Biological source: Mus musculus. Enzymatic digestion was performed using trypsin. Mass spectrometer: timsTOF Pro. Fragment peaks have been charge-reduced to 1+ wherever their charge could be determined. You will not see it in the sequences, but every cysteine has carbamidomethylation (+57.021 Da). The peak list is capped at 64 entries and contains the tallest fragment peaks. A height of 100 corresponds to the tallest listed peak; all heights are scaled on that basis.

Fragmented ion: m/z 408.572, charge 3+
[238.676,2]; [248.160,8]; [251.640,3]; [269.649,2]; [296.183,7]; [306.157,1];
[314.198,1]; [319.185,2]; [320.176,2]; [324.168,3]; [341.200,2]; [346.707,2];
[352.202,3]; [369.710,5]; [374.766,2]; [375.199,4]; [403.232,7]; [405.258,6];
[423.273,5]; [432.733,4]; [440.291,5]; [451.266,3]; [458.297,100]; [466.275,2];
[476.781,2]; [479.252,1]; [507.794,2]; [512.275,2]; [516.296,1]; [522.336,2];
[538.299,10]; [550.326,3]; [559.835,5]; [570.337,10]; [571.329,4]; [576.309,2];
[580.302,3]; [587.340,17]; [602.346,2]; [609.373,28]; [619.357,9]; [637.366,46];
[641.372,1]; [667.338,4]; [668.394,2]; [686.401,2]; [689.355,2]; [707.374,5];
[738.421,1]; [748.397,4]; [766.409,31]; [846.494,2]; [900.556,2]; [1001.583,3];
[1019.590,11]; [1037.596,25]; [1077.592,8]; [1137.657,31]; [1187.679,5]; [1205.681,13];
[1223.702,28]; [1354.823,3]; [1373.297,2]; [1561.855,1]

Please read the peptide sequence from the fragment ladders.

The precursor appears at m/z 408.572 with charge 3+; its neutral mass is 1222.694 Da.

We read the y series from the C-terminus, starting from water plus a proton (19.018):
y2 248.160: +229.142 = maybe K + T; order not shown
y4 458.297: +210.137 = maybe L/I + P; order not shown
y5 587.340: +129.043 = E
y6 686.401: +99.061 = V
y ion 1037.596: +351.195 = a gap (residues unknown)
Spacing between the final y ion and MH+: 186.11 = maybe S + V; order not shown

The b ions, taken from the N-terminus, build up from a proton (1.007):
b ion 324.168: +323.161 = a gap (residues unknown)
b ion 538.299: +214.131 = maybe L/I + T; order not shown
b ion 637.366: +99.067 = V
b ion 766.409: +129.043 = E
b ion 1077.592: +311.183 = a gap (residues unknown)
Step from the final b ion to the whole peptide (MH+ - H2O): 128.10 = K

Joining the ladders at b 324.168 and y 1037.596: 137.06 = H
Joining the ladders at b 1077.592 and y 248.160: 101.04 = T

These singly charged ions give only part of the sequence: <gap 186.11>H<gap 214.131>VE<gap 210.137>TK.

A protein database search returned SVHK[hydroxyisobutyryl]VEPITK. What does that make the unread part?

186.11: SV, 186.100 by calculation
214.131: K[hydroxyisobutyryl], 214.132 by calculation
210.137: PI, 210.137 by calculation
Total: 1222.692 Da calculated, 1222.694 Da from the precursor.

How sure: probable
Peak annotations:
458.297 → y4
637.366 → b5
766.409 → b6
1223.702 → parent
609.373 → a5
1037.596 → y8
587.340 → y5
1019.590 → y8-H2O
538.299 → b4
619.357 → b5-H2O
1077.592 → b9
248.160 → y2
559.835 → y9-H2O++
440.291 → y4-H2O
748.397 → b6-H2O
375.199 → b6-NH3++
451.266 → int. VHK[hydroxyisobutyryl]
324.168 → b3
319.185 → b5++
269.649 → b4++
668.394 → y6-H2O
686.401 → y6
306.157 → b3-H2O